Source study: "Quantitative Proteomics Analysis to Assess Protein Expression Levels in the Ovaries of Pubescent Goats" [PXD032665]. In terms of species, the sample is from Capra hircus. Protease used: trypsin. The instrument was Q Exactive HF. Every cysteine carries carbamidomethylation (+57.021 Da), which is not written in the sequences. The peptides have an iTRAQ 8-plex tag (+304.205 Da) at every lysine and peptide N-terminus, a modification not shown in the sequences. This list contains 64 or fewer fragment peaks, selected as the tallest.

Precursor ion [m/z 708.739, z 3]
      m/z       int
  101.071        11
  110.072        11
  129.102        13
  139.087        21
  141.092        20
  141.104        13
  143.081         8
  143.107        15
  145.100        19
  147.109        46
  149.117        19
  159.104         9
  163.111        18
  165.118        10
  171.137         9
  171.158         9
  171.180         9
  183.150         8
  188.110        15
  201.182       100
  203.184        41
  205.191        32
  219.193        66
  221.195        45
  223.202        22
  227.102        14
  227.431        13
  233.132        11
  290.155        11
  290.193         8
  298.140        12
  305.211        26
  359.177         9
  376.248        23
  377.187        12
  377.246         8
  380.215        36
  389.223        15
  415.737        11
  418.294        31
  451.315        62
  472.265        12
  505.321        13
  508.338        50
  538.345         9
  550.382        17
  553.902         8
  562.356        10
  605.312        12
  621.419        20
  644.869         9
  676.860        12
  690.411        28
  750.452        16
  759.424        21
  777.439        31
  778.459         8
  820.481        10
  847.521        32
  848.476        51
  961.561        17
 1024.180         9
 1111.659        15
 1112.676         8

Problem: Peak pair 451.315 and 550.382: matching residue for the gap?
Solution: It works out to 99.067, which fits valine (V) (residue mass 99.068).

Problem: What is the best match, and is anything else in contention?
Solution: LSGQSAISTQPEAVK, probability 0.99

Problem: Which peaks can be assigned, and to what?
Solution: 451.315 is y1, 550.382 is y2, 621.419 is y3, 750.452 is y4, 847.521 is y5, 418.294 is b1, 505.321 is b2, 562.356 is b3, 690.411 is b4, 777.439 is b5, 848.476 is b6, 961.561 is b7, 759.424 is b5-H2O, 820.481 is a6, 298.140 is internal PEA, 101.071 is imm Q, 305.211 is whole tag